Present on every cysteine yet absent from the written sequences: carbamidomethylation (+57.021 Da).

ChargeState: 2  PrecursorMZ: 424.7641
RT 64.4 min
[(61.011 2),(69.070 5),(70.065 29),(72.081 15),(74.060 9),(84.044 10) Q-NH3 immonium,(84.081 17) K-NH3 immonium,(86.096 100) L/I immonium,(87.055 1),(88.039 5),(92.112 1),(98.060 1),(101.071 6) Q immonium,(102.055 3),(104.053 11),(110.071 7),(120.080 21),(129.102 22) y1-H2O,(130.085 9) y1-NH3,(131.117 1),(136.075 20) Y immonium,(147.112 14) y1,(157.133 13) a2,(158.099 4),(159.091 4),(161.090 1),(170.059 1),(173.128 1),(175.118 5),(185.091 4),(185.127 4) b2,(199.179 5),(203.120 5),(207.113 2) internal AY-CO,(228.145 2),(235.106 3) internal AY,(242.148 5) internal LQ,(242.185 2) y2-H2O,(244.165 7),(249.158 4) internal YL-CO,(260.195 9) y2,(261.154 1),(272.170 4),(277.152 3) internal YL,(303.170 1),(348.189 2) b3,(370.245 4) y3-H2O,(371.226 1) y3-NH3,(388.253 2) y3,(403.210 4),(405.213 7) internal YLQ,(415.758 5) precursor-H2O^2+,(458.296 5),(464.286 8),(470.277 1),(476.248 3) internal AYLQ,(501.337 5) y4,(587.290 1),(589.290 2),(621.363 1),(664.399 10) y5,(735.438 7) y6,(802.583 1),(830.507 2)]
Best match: IAYLQIK
Conf.: very strong
Mass error: -3.6 ppm
Backbone bonds with an ion: 6 of 6
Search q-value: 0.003
Neutral mass: 847.514 Da
Order taken from the database: none

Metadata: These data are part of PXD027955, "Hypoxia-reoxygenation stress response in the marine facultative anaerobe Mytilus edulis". The specimen is from Mytilus edulis. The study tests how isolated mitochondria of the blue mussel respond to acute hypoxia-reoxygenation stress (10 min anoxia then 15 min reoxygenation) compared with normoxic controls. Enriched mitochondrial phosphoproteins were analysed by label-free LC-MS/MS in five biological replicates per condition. Sample conditions: material: digestive gland mitochondria; extract: phosphoprotein enrichment; treatment: normoxic control. The digesting enzyme was trypsin. The instrument used was Q Exactive.